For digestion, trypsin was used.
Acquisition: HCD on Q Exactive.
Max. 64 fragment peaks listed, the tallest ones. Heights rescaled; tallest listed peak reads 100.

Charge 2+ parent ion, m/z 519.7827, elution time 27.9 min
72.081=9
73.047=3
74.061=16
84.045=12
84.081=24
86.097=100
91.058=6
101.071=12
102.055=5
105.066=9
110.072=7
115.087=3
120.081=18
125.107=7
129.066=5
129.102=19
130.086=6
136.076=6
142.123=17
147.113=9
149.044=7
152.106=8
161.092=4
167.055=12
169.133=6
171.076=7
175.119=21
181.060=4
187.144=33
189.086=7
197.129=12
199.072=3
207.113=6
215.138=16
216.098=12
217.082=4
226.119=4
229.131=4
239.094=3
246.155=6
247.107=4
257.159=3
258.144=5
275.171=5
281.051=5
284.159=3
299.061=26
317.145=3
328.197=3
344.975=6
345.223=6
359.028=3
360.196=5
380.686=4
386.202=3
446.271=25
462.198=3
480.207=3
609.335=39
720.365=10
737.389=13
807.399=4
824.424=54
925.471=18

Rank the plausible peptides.
#1 LTSQYTVAR (99%)

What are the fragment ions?
y(1) +R	175.119
y(2) +A	246.155
y(3) +V	345.223
y(4) +T	446.271
y(5) +Y	609.335
y(6) +Q	737.389
y(7) +S	824.424
y(8) +T	925.471
b(2) +LT	215.138
y(2)-NH3	229.131
y(3)-NH3	328.197
y(6)-NH3	720.365
y(6)-H2O 2+	360.196
y(7)-NH3	807.399
b(2)-H2O	197.129
b(3)-H2O	284.159
a(2)	187.144
internal TS-CO	161.092
internal TS-H2O	171.076
internal TS	189.086
internal SQ	216.098
internal TSQ	317.145
internal TSQY	480.207
Imm-V	72.081
Imm-T	74.061
Imm-Q-NH3	84.045
Imm-L/I	86.097
Imm-Q	101.071
Imm-Y	136.076

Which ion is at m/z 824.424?
m/z 824.424, ion y(7), the last 7 residues (SQYTVAR), charge 1+.

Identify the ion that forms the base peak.
The signal at m/z 86.097 is annotated Imm-L/I: the immonium ion of leucine or isoleucine.

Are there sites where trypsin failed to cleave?
It has none.

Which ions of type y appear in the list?
y1, y2, y3, y4, y5, y6, y7 and y8.